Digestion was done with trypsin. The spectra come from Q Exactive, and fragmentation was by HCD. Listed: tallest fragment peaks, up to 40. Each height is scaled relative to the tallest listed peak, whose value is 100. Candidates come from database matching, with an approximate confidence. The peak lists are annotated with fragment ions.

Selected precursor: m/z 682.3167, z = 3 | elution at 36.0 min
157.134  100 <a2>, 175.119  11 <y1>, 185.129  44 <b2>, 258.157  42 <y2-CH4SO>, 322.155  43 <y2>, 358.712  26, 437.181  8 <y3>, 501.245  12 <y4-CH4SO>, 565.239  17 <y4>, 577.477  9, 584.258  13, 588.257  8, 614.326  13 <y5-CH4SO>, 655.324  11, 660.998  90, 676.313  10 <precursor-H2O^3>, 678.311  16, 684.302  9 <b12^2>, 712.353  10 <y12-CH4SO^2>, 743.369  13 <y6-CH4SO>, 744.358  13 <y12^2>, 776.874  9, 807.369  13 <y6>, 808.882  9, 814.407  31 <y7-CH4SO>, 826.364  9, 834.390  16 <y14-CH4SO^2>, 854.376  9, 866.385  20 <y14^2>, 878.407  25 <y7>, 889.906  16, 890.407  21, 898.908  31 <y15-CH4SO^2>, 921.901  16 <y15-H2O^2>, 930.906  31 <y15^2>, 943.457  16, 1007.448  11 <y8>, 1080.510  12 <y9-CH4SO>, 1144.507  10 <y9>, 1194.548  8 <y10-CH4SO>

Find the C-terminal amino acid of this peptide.
The residue is arginine (R).

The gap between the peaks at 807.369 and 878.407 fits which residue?
Gap of 71.038 observed, consistent with residue mass 71.037 for alanine (A).

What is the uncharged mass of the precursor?
From (m/z − 1.00728) × 3 we get 2043.928 Da.

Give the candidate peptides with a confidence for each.
ALEDETKNHEAQ(deam)IQDM(ox)R
Assignment confidence: fairly high

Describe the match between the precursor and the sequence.
Theoretical m/z 682.3129; mass error +5.6 ppm.

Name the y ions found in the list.
y1, y2, y3, y4, y6, y7, y8, y9, y12, y14 and y15.